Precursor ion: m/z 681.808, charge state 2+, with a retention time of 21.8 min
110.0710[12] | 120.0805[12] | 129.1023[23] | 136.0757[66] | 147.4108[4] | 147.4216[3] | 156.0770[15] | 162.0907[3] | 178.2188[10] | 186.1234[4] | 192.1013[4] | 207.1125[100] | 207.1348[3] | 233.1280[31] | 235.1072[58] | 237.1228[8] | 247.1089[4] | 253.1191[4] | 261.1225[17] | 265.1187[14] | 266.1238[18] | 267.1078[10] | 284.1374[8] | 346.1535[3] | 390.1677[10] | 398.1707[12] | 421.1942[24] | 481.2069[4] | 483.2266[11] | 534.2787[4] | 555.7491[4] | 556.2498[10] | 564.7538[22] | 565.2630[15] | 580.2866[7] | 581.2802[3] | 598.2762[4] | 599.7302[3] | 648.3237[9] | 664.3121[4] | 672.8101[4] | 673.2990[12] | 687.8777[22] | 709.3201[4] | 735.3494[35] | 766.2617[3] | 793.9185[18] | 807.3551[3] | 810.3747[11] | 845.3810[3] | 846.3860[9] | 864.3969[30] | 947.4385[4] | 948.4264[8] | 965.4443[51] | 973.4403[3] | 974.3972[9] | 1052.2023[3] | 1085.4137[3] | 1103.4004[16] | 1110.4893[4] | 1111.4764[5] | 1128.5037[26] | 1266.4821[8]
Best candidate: SFYTESNLHQH
Certainty: 0.99
Alternatives: none
Formula: C60H83N17O20
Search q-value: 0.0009
Residues whose order the peaks leave open: S1-F2
Peak labels: 110.07 is imm(H); 120.08 is imm(F); 136.08 is imm(Y); 156.08 is y1; 207.11 is a2; 235.11 is b2; 237.12 is int(YT-CO); 247.11 is int(YT-H2O); 265.12 is int(YT); 266.12 is y2-H2O; 267.11 is y2-NH3; 284.14 is y2; 398.17 is b3; 421.19 is y3; 481.21 is b4-H2O; 483.23 is y8++; 534.28 is y4; 555.75 is y9-H2O++; 556.25 is y9-NH3++; 564.75 is y9++; 565.26 is y9++ isotope; 648.32 is y5; 672.81 is p-H2O++; 673.30 is p-NH3++; 735.35 is y6; 846.39 is y7-H2O; 864.40 is y7; 947.44 is y8-H2O; 948.43 is y8-NH3; 965.44 is y8; 1110.49 is y9-H2O; 1111.48 is y9-NH3; 1128.50 is y9

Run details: Fragmentation was carried out by HCD, with Orbitrap Fusion ETD as the instrument. Source: synthetic peptides.